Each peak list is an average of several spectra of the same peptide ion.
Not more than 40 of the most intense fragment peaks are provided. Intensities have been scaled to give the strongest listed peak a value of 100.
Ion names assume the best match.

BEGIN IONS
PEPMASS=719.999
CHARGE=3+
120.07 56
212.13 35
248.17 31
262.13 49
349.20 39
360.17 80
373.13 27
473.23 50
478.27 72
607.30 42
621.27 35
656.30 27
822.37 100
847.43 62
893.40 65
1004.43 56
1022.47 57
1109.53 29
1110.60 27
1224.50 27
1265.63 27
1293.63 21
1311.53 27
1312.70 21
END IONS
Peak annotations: {"Imm-F": 120.07, "y(2)": 248.17, "b(2)": 262.13, "y(3)": 349.20, "y(4)": 478.27, "y(5)": 607.30, "b(5)": 621.27, "y(12)^2+": 656.30, "y(7)": 822.37, "b(7)": 847.43, "y(8)": 893.40, "y(9)": 1022.47, "y(10)": 1109.53, "y(11)": 1224.50, "b(11)": 1265.63, "y(12)-H2O": 1293.63, "y(12)": 1311.53, "y(12) isotope": 1312.70}
Interpretation: FNPFDLISDSEASQEETTK - 0.99
Mods: none; Chemical formula: C93H140N22O37; Bonds covered: 12 of 18; Order taken from the database: F1-N2, P3-D5, S13-Q14, T18-K19

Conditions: Sample organism: Rattus norvegicus. Fragmentation technique: CID. Fragments were measured at unit resolution, so match them within 0.5 m/z.